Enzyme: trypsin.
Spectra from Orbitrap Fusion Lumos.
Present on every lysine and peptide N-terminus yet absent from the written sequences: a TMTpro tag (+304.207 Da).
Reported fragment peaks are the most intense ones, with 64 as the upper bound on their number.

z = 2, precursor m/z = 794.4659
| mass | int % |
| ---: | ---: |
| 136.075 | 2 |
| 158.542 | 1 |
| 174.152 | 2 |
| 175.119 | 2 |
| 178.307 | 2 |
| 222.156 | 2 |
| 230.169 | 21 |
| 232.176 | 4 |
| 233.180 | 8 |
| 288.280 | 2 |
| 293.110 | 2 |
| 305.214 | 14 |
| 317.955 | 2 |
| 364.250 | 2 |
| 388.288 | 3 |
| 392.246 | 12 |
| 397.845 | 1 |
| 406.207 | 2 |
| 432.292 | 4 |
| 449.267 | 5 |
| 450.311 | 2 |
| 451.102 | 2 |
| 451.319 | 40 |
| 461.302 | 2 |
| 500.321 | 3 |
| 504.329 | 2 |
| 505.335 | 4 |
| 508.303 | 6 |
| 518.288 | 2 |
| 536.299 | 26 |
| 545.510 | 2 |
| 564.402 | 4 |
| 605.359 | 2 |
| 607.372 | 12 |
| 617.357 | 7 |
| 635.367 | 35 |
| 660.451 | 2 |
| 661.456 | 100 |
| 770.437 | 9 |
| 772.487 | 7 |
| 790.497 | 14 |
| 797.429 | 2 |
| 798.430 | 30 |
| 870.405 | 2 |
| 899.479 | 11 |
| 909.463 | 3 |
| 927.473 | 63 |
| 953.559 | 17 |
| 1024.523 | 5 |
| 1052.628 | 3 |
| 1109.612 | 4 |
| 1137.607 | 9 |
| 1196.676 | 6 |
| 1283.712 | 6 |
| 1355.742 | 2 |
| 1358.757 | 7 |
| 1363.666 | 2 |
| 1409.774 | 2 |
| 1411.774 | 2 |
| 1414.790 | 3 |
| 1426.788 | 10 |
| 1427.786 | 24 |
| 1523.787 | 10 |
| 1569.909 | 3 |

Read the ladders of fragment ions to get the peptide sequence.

The 2+ precursor at m/z 794.4659 corresponds to a neutral mass of 1586.917 Da.

y series from the C-terminal end, starting value H2O + H+ (19.018):
y1 451.319: +432.301 = K(+304.21)
y2 564.402: +113.083 = L/I
y3 661.456: +97.054 = P
y4 790.497: +129.041 = E
y5 953.559: +163.062 = Y
y6 1052.628: +99.069 = V
y8 1196.676: +144.048 = possibly G + S
Between the last y ion and the whole peptide (MH+): 391.25 = S with the terminal +304.21

Stepping through the b ions from the N-terminus, beginning from a proton (1.007):
b1 392.246: +391.239 = S with the terminal +304.21
b2 449.267: +57.021 = G
b3 536.299: +87.032 = S
b4 635.367: +99.068 = V
b5 798.430: +163.063 = Y
b6 927.473: +129.043 = E
b7 1024.523: +97.050 = P
b8 1137.607: +113.084 = L/I
Delta (MH+ - H2O - last b): 432.31 = K(+304.21)

Matched peptide: SGSVYEPLK. Calculated mass: 1586.917 Da. Caveat: nothing in these steps tells L from I.

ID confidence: 99%
Peak identities: 661.456 -> y3, 927.473 -> b6, 451.319 -> y1, 635.367 -> b4, 798.430 -> b5, 536.299 -> b3, 953.559 -> y5, 790.497 -> y4, 305.214 -> whole tag, 392.246 -> b1, 607.372 -> a4, 899.479 -> a6, 1137.607 -> b8, 770.437 -> a5, 617.357 -> b4-18, 772.487 -> y4-18, 508.303 -> a3, 1196.676 -> y8, 1024.523 -> b7, 449.267 -> b2, 564.402 -> y2, 1109.612 -> a8, 909.463 -> b6-18, 1052.628 -> y6, 364.250 -> a1, 136.075 -> imm(Y), 518.288 -> b3-18, 293.110 -> int YE